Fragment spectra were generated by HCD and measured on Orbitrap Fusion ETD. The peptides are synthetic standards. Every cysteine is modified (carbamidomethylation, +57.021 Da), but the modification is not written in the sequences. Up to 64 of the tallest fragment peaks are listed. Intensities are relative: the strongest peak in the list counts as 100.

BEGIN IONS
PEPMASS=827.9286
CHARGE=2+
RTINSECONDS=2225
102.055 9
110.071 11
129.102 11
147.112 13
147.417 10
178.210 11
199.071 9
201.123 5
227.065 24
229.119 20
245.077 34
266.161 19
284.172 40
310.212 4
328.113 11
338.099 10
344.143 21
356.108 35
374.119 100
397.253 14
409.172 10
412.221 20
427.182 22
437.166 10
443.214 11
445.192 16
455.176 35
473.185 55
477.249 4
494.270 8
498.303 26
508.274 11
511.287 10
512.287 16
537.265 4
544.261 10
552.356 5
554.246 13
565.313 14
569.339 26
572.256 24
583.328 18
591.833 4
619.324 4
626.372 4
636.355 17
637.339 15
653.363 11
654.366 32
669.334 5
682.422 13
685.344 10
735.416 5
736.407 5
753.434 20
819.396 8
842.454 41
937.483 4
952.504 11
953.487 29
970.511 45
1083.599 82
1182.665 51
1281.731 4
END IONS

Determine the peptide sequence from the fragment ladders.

Precursor neutral mass is 1653.843 Da (m/z 827.9286, charge state 2+).

y ions: C-terminus first, starting mass water plus a proton (19.018):
y1 147.112: +128.094 = K
y2 284.172: +137.060 = H
y3 397.253: +113.081 = L/I
y4 498.303: +101.050 = T
y5 569.339: +71.036 = A
y6 682.422: +113.083 = L/I
y7 842.454: +160.032 = C(+57.02)
y8 970.511: +128.057 = Q
y9 1083.599: +113.088 = L/I
y10 1182.665: +99.066 = V
y11 1281.731: +99.066 = V
Remaining mass between the last y ion and MH+: 373.12 = residues not identified by this step

Starting from a proton (1.007), the b series reads from the N-terminus:
b2 245.077: +244.070 = perhaps D + E, or M(+15.99) + P (order unknown)
b3 374.119: +129.042 = E
b4 473.185: +99.066 = V
b5 572.256: +99.071 = V
b6 685.344: +113.088 = L/I

Together the steps give <244.070>EVVLQCLATLHK, with each open stretch written as its mass. I and L are not distinguished.

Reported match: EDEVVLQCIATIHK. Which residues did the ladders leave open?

244.070 = ED (calculated 244.070)
Whole peptide: calculated 1653.840 Da, measured 1653.843.

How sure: 0.99
Assigned peaks:
mz,ion
147.112,y(1)
284.172,y(2)
397.253,y(3)
498.303,y(4)
569.339,y(5)
682.422,y(6)
842.454,y(7)
970.511,y(8)
1083.599,y(9)
1182.665,y(10)
591.833,y(10)^2
1281.731,y(11)
245.077,b(2)
374.119,b(3)
473.185,b(4)
572.256,b(5)
685.344,b(6)
129.102,y(1)-H2O
266.161,y(2)-H2O
952.504,y(8)-H2O
953.487,y(8)-NH3
477.249,y(8)-NH3^2
583.328,y(10)-NH3^2
227.065,b(2)-H2O
356.108,b(3)-H2O
455.176,b(4)-H2O
554.246,b(5)-H2O
102.055,a(1)
445.192,a(4)
544.261,a(5)
201.123,int(EV-CO)
229.119,int(EV)
344.143,int(DEV)
443.214,int(DEVV)
110.071,imm H